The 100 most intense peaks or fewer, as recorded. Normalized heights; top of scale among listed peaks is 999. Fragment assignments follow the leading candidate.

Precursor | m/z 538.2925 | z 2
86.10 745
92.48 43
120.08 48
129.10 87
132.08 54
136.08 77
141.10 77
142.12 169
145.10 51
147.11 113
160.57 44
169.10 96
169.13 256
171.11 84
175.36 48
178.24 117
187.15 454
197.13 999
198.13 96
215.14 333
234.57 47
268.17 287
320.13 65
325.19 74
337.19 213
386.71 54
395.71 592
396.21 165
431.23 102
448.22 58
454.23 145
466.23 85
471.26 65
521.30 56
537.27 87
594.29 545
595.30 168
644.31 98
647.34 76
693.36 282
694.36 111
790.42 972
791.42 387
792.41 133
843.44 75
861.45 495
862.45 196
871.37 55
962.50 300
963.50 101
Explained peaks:
mz,ion
147.11,y1
337.19,y2
466.23,y3
594.29,y5
693.36,y6
790.42,y7
395.71,y7²⁺
861.45,y8
431.23,y8²⁺
962.50,y9
215.14,b2
129.10,y1-H2O
448.22,y3-H2O
386.71,y7-H2O²⁺
843.44,y8-H2O
197.13,b2-H2O
268.17,b3-H2O
187.15,a2
141.10,internal-AP-CO
169.10,internal-AP
320.13,internal-EW[Trp->Kynurenin]
325.19,internal-APVG
454.23,internal-PVGAE
644.31,internal-PVGAEW[Trp->Kynurenin]
86.10,immonium L/I
198.13,b2-H2O 13C
396.21,y7²⁺ 13C
595.30,y5 13C
694.36,y6 13C
791.42,y7 13C
862.45,y8 13C
963.50,y9 13C
Suggested sequence: ITAPVGAEW[Trp->Kynurenin]K
Match confidence: probable, 90%
Could also be: n/a
Formula: C49H78N12O15; Calculated mass: 1074.5710 Da; Error: -0.5 ppm; Precursor neutral mass: 1074.570 Da

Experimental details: The sample comes from Prevotella intermedia ATCC 25611 = DSM 20706. Sample details: strain: ATCC 25611; medium: brain-heart infusion and tryptic soy broth with hemin, vitamin K and cysteine; time: 24 h growth. Peptides were produced with trypsin as the protease. Instrument = Orbitrap Fusion Lumos.